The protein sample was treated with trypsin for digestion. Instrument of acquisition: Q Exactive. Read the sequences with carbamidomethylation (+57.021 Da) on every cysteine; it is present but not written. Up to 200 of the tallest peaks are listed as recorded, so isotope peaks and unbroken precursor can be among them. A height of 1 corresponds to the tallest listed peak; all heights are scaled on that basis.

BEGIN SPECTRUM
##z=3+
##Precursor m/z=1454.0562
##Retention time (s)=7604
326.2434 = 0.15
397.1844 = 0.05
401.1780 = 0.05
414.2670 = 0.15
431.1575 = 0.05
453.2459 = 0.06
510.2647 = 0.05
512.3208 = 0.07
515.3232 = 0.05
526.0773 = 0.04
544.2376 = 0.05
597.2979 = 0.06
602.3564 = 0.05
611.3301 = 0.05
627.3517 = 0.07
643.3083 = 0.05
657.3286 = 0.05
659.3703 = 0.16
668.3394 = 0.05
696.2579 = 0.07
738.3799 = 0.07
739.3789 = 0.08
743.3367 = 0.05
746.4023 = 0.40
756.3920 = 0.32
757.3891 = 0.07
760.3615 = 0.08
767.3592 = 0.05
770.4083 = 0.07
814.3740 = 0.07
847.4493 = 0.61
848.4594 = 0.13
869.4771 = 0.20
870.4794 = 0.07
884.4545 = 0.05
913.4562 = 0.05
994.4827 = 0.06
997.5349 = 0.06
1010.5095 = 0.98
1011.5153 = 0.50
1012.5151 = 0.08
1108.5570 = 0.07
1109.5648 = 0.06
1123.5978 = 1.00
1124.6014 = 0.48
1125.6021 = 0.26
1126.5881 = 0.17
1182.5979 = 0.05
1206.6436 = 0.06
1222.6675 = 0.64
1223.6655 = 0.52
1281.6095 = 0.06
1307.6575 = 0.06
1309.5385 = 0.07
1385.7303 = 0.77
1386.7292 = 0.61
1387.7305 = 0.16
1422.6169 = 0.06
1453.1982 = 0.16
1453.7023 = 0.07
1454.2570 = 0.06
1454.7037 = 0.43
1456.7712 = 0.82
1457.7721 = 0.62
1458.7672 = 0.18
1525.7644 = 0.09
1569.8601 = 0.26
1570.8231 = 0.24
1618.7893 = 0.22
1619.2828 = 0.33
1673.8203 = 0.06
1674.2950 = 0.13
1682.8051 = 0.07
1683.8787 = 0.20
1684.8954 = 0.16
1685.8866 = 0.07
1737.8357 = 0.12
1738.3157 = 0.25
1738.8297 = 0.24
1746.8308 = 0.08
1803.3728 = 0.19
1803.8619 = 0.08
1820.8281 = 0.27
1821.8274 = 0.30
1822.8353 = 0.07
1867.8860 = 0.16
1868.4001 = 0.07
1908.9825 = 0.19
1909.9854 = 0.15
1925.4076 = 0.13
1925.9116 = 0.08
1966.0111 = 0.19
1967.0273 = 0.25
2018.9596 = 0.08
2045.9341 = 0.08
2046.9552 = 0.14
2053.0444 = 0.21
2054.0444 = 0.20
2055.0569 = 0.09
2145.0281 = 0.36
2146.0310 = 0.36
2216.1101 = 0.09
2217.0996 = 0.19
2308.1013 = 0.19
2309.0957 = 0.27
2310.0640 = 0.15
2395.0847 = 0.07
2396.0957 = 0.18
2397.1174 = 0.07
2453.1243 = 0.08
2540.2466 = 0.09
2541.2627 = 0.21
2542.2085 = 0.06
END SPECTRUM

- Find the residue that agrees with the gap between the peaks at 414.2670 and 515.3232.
  The gap equals 101.0562 and corresponds to threonine (T), which has a residue mass of 101.0477.

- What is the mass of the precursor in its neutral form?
  The expression (m/z − 1.00728) × 3 evaluates to 4359.147 Da.

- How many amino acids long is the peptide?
  Residues: 40.

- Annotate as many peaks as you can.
  m/z 414.2670: y4+
m/z 515.3232: y5+
m/z 602.3564: y6+
m/z 659.3703: y7+
m/z 746.4023: y8+
m/z 847.4493: y9+
m/z 1010.5095: y10+
m/z 1123.5978: y11+
m/z 1222.6675: y12+
m/z 1385.7303: y13+
m/z 1456.7712: y14+
m/z 1569.8601: y15+
m/z 1683.8787: y16+
m/z 1908.9825: y18+
m/z 1966.0111: y19+
m/z 2053.0444: y20+
m/z 2216.1101: y21+
m/z 1108.5570: y21++
m/z 2540.2466: y24+
m/z 326.2434: b3+
m/z 512.3208: b4+
m/z 627.3517: b5+
m/z 756.3920: b6+
m/z 869.4771: b7+
m/z 997.5349: b8+
m/z 1182.5979: b10+
m/z 1820.8281: b16+
m/z 2045.9341: b18+
m/z 2145.0281: b19+
m/z 2308.1013: b20+
m/z 2395.0847: b21+
m/z 1673.8203: y32-NH3++
m/z 1737.8357: y33-NH3++
m/z 738.3799: b6-H2O+
m/z 397.1844: internal GPQN
m/z 401.1780: internal VWD
m/z 431.1575: internal WDE
m/z 453.2459: internal PQNL
m/z 544.2376: internal WDEI
m/z 757.3891: b6+ isotope
m/z 848.4594: y9+ isotope
m/z 870.4794: b7+ isotope
m/z 1011.5153: y10+ isotope
m/z 1012.5151: y10+ 2nd isotope
m/z 1124.6014: y11+ isotope
m/z 1125.6021: y11+ 2nd isotope
m/z 1223.6655: y12+ isotope
m/z 1386.7292: y13+ isotope
m/z 1387.7305: y13+ 2nd isotope
m/z 1457.7721: y14+ isotope
m/z 1458.7672: y14+ 2nd isotope
m/z 1684.8954: y16+ isotope
m/z 1685.8866: y16+ 2nd isotope
m/z 1821.8274: b16+ isotope
m/z 1822.8353: b16+ 2nd isotope
m/z 1909.9854: y18+ isotope
m/z 1967.0273: y19+ isotope
m/z 2054.0444: y20+ isotope
m/z 2055.0569: y20+ 2nd isotope
m/z 2146.0310: b19+ isotope
m/z 2217.0996: y21+ isotope
m/z 2309.0957: b20+ isotope
m/z 2396.0957: b21+ isotope
m/z 2397.1174: b21+ 2nd isotope
m/z 2541.2627: y24+ isotope

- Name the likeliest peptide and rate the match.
  LLVWDEIQQGEGAEHDPQVYSGPQNLAYVIYTSGSTGLPK
Reliability: firm, 99%

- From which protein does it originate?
  PvdL (pvdL, Q9I157), residues 3839 to 3878.